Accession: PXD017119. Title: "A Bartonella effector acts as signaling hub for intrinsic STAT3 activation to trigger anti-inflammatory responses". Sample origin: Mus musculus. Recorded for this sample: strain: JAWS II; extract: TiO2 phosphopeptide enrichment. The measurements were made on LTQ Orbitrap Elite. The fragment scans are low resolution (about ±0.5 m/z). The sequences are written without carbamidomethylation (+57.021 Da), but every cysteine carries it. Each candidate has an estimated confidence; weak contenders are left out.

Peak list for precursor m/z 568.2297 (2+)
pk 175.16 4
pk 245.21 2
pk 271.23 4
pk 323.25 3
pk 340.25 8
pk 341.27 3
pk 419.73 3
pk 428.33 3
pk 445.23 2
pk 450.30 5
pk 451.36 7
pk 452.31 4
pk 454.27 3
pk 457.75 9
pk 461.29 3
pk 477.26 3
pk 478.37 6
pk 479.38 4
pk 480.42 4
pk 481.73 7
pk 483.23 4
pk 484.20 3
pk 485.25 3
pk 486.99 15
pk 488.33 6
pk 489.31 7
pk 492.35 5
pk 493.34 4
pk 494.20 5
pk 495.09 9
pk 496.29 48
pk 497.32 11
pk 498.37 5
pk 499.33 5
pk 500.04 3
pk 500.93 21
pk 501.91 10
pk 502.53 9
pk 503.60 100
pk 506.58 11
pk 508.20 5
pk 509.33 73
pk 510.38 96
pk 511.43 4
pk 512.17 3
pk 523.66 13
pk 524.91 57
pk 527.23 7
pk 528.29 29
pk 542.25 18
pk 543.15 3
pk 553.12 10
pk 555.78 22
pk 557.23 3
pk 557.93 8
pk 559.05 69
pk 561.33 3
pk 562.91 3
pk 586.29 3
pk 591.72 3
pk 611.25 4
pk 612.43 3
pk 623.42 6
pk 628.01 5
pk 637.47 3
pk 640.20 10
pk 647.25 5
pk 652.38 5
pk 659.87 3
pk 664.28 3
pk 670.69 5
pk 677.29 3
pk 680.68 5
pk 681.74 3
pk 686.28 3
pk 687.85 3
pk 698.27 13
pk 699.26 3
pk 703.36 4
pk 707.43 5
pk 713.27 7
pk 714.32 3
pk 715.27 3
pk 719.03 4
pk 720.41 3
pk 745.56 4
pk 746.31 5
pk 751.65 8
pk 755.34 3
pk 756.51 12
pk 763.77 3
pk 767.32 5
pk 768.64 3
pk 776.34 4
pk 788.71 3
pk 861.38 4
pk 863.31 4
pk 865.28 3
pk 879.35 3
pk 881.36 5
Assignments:
ion	m/z
y_1	175.16
y_4	496.29
y_5	611.25
y_6	698.27
y_7	865.28
b_2	271.23
b_4	524.91
b_5	640.20
y_7-98	767.32
y_8-98	881.36
b_3-98	340.25
b_5-98	542.25
b_7-98	776.34
b_8-98	863.31
p-18^2	559.05
y_4 13C	497.32
b_5-98 13C	543.15
Sequence: RNS[Phospho]SDSFSR
Est. probability: 90%
Other candidates: RNSS[Phospho]DSFSR (5%)
Same sequence; the site is what is uncertain.
Share of listed intensity explained: 27%
Bonds covered: 5 of 8
Species: Mus musculus
Precursor neutral mass: 1134.445 Da